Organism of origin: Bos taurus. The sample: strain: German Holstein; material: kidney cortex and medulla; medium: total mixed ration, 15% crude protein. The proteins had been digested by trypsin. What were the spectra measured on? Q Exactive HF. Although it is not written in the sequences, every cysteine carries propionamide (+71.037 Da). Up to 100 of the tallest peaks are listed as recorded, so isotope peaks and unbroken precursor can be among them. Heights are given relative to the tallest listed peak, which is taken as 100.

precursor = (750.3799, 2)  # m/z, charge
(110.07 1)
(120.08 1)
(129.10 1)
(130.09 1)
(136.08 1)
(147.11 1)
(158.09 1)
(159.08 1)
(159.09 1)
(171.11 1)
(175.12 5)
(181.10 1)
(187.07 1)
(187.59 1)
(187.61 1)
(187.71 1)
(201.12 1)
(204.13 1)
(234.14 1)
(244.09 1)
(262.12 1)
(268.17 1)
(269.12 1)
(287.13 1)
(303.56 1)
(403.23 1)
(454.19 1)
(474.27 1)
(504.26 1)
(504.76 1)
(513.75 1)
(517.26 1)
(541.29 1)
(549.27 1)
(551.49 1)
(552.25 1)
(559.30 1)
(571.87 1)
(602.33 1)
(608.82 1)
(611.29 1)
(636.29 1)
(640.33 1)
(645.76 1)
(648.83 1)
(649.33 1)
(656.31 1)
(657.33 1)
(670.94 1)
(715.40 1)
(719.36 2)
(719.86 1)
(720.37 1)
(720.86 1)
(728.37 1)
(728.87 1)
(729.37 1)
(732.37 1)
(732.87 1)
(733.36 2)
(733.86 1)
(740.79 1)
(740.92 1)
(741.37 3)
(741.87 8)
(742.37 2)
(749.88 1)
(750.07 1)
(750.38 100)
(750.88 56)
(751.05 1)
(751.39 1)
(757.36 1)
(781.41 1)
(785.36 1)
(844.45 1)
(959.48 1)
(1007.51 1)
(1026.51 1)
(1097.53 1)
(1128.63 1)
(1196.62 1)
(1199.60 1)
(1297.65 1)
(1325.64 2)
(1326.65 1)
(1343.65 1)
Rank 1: WPTRDEIQAVER
P(correct): 99%
Monoisotopic mass: 1498.7528 Da
Share of listed intensity explained: 86%
Backbone bonds with an ion: 10 of 11
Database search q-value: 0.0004
Protein: Cytoplasmic aconitate hydratase (ACO1, Q0VCU1)
Residues: 590-601
Species: Bos taurus
Cleavage: one end was not made by the enzyme
Residues the ladder does not order: T3-R4
Assignments:
750.38: p^2
750.88: p^2 13C
741.87: p-NH3^2
175.12: y1
741.37: p-H2O^2
742.37: p-NH3^2 13C
1325.64: b11
1326.65: b11 13C
159.09: immonium W
844.45: y7
751.39: p^2 13C2
715.40: y6
648.83: y11-NH3^2
785.36: b6
1097.53: b9
656.31: b5
549.27: b9^2
1297.65: a11
657.33: y11^2
959.48: y8
474.27: y4
649.33: y11-NH3^2 13C
1026.51: b8
158.09: y1-NH3
513.75: b8^2
1196.62: b10
1199.60: y10-NH3
287.13: y2-NH3
171.11: AV internal
608.82: y10^2
602.33: y5
403.23: y3
541.29: b4